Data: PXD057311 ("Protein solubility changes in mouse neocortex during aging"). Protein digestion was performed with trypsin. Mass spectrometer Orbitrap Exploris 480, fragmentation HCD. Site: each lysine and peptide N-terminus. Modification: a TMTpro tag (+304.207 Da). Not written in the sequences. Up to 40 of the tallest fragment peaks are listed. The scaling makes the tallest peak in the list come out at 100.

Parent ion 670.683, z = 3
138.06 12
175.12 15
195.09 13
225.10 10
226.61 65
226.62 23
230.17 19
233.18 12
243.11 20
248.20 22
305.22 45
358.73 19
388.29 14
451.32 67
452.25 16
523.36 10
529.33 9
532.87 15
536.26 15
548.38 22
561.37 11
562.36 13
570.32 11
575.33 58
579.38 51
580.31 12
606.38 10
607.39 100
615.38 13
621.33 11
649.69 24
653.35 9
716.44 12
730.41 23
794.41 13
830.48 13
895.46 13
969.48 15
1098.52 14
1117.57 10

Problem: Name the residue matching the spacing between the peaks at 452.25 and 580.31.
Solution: The observed gap, 128.06, agrees with the residue mass of glutamine (Q), 128.06.

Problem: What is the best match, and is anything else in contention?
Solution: M[Oxidation]QVDQEEGGHQK
How sure: confident, 99%

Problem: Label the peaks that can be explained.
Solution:
intact tag	305.22
y3++	358.73
y1	451.32
b1	452.25
y2-H2O	561.37
y2-NH3	562.36
y2	579.38
b2	580.31
b3-CH4SO	615.38
y3	716.44
b4-CH4SO	730.41
b4	794.41
y5	830.48

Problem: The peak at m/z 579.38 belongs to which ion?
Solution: The ion at m/z 579.38 is y2, corresponding to the last 2 residues (QK), charge 1+.

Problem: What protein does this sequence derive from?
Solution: Heat shock 70 kDa protein 4L (Hspa4l, P48722), residues 528 to 539.

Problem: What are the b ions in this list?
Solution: b1, b2 and b4.